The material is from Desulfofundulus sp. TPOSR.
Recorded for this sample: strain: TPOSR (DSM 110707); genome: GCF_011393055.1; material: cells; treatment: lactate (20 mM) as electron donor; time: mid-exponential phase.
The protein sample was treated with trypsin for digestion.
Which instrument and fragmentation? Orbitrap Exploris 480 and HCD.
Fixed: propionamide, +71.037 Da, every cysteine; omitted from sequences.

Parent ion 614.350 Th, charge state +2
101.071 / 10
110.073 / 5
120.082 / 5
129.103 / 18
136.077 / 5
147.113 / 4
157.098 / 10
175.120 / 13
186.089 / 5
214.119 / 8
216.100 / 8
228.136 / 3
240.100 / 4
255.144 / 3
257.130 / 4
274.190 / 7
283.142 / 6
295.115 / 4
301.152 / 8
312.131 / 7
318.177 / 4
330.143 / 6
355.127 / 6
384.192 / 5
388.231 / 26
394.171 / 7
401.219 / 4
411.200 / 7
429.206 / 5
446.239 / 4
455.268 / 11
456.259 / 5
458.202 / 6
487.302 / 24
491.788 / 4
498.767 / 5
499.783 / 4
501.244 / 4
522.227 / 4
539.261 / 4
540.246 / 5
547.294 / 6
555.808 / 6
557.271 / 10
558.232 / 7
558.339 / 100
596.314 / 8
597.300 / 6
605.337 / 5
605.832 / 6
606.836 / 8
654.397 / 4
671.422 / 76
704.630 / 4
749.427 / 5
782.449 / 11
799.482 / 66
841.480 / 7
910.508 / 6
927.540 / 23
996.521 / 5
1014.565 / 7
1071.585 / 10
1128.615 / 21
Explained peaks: 175.120 -> y1+ +R | 274.190 -> y2+ +V | 388.231 -> y3+ +N | 487.302 -> y4+ +V | 558.339 -> y5+ +A | 671.422 -> y6+ +I | 799.482 -> y7+ +Q | 927.540 -> y8+ +Q | 1014.565 -> y9+ +S | 1071.585 -> y10+ +G | 1128.615 -> y11+ +G | 157.098 -> b2+ +VG | 214.119 -> b3+ +G | 301.152 -> b4+ +S | 429.206 -> b5+ +Q | 557.271 -> b6+ +Q | 654.397 -> y6-NH3+ | 782.449 -> y7-NH3+ | 910.508 -> y8-NH3+ | 555.808 -> y11-H2O++ | 283.142 -> b4-H2O+ | 411.200 -> b5-H2O+ | 539.261 -> b6-H2O+ | 540.246 -> b6-NH3+ | 129.103 -> a2+ | 401.219 -> a5+ | 605.337 -> precursor-H2O++ | 605.832 -> precursor-NH3++ | 216.100 -> int. SQ | 330.143 -> int. GGSQ | 101.071 -> immonium Q
Match: VGGSQQIAVNVR (secure)
Chemical formula: C51H90N18O17; Protein match: HTH-type transcriptional regulatory protein TyrR (SAMN02745219_03249, A0A1M6LVB2); Position in protein: 373-384